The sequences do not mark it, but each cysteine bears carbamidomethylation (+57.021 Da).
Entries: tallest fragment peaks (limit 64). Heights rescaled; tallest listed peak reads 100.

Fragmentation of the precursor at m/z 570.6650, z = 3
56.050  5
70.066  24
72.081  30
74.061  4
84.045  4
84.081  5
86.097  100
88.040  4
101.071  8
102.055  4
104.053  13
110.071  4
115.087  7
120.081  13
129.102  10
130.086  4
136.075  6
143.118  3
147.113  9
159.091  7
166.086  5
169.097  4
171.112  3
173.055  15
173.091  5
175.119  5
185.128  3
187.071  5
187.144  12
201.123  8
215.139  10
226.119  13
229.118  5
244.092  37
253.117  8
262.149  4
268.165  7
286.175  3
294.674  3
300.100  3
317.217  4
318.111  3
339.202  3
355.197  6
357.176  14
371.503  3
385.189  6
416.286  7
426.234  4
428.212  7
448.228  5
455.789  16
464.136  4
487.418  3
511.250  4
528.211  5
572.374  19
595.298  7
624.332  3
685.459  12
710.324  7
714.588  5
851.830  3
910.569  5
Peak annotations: imm P = 70.066, imm V = 72.081, y1++ = 74.061, imm Q-NH3 = 84.045, imm K-NH3 = 84.081, imm L/I = 86.097, a1+ = 88.040, imm Q = 101.071, y1-H2O+ = 129.102, y1-NH3+ = 130.086, int LG-CO = 143.118, y1+ = 147.113, int AP = 169.097, int LG = 171.112, b2+ = 173.055, int AT = 173.091, int AL = 185.128, int TL-CO = 187.144, int LS = 201.123, int TL = 215.139, int PQ = 226.119, b3+ = 244.092, int LAT-H2O = 268.165, int LAT = 286.175, y3+ = 317.217, int PQL = 339.202, b4+ = 357.176, y4+ = 416.286, b5+ = 428.212, y9++ = 455.789, b6-H2O+ = 511.250, y6+ = 572.374, b7-H2O+ = 624.332, y7+ = 685.459, y9+ = 910.569
Candidate sequences:
1) DGALATLSAPQLGVVAVK [99%]
Chemical formula: C76H132N20O24
Calculated monoisotopic mass: 1708.9723 Da
Precursor error: +0.5 ppm
Backbone bonds with an ion: 10 of 17
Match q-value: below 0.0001
Source protein: acetyl-CoA C-acetyltransferase (CNAG_02918, J9VME3)
Position in protein: 36-53
Organism: Cryptococcus neoformans
Residues whose order the peaks leave open: D1-G2, T6-A9, P10-Q11, G13-V14, A16-V17

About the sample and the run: The sample was taken from Cryptococcus neoformans VNI. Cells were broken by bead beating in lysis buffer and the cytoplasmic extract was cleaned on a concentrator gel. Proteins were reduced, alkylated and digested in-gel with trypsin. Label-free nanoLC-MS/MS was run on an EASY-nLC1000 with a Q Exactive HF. Sample details: strain: clinical isolate 2807 (VNI); material: cytoplasmic protein extract of yeast cells; medium: minimal medium. The digesting enzyme was trypsin. MS instrument: Q Exactive HF.